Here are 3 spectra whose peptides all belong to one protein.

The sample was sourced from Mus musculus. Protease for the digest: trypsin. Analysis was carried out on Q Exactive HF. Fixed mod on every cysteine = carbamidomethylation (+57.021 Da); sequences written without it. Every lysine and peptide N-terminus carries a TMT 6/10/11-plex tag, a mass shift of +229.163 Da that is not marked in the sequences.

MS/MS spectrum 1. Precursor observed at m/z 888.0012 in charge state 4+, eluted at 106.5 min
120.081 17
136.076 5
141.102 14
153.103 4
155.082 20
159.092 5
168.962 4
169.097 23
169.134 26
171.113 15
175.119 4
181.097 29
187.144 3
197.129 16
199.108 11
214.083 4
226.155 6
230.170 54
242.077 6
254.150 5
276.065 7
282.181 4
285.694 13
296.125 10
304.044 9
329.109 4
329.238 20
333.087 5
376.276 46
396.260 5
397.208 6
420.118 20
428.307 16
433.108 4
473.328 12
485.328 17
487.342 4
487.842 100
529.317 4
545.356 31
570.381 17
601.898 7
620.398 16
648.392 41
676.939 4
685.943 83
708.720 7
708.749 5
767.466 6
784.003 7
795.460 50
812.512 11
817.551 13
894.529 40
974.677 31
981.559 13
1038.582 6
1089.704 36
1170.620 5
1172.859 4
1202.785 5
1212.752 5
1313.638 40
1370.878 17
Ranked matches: {"VVGYFVSGCDPTIMGIGPVPAIN(deam)GALKK": "99%"}
Peak annotations: y5^2 487.842; y9^2 685.943; tag ion 230.170; b5 795.460; y1 376.276; b4 648.392; b10 1313.638; b6 894.529; y6 1089.704; y5 974.677; y6^2 545.356; PT-18 internal 181.097; PV-28 internal 169.134; PA internal 169.097; b1 329.238; GP internal 155.082; SGCD internal 420.118; b3 485.328; imm(F) 120.081; y9 1370.878; a4 620.398; b2 428.307; PV internal 197.129; GI internal 171.113; PA-28 internal 141.102; b7 981.559; PT internal 199.108; y12^2 812.512; CD internal 276.065; y7^2 601.898; y11^2 784.003; b8 1038.582; a5 767.466; PAIN(deam) internal 397.208; GPV internal 254.150; y7 1202.785; GCD internal 333.087; imm(Y) 136.076; PAI internal 282.181

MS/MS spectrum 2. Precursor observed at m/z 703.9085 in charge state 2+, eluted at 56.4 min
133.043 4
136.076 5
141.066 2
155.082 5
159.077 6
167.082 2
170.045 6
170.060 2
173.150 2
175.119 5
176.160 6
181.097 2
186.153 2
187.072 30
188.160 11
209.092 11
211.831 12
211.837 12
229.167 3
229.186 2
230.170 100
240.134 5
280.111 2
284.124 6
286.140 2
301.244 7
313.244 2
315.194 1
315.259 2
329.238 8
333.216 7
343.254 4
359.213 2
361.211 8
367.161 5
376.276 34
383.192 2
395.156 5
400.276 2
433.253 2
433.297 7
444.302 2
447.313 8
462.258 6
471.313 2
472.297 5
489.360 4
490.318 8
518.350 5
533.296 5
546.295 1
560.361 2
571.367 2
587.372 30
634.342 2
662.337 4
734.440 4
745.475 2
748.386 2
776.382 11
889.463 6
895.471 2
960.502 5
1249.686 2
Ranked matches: {"MTAENLAAK": "99%"}
Peak annotations: tag ion 230.170; y1 376.276; b5 776.382; b1 361.211; y2 447.313; a1 333.216; b6 889.463; b2 462.258; b3 533.296; y3 518.350; b7 960.502; b4 662.337; a5 748.386; a4 634.342; y5 745.475

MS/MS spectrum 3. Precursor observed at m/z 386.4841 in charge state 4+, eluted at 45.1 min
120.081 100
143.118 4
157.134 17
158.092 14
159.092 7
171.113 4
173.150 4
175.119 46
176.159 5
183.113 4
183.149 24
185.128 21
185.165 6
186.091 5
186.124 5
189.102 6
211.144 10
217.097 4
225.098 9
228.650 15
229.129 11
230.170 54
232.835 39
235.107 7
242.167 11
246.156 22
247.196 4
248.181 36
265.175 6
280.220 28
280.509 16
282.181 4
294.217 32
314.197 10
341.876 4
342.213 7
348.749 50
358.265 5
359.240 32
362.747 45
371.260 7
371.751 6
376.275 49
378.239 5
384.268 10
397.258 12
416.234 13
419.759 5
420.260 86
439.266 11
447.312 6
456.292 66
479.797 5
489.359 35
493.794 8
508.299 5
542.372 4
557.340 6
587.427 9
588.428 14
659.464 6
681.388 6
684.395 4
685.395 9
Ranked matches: {"KHN(deam)FTPLAR": "99%"}
Peak annotations: imm(F) 120.081; b3^2 420.260; y4 456.292; tag ion 230.170; y1 175.119; b2^2 362.747; y3 359.240; b1^2 294.217; PL-28 internal 183.149; y2 246.156; LA internal 185.128; LA-28 internal 157.134; b3^3 280.509; y4^2 228.650; y1-17 158.092; b2^3 242.167; y2-17 229.129; y4-17 439.266; PL internal 211.144; b1 587.427; b4^2 493.794; y3-17 342.213; y5 557.340; PLA internal 282.181

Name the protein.
3-ketoacyl-CoA thiolase, mitochondrial (Acaa2, Q8BWT1).

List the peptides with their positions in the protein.
MTAENLAAK (163-171), KHNFTPLAR (270-278), VVGYFVSGCDPTIMGIGPVPAINGALKK (279-306).

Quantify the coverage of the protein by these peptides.
Sequence coverage: 46/397 residues, 12%.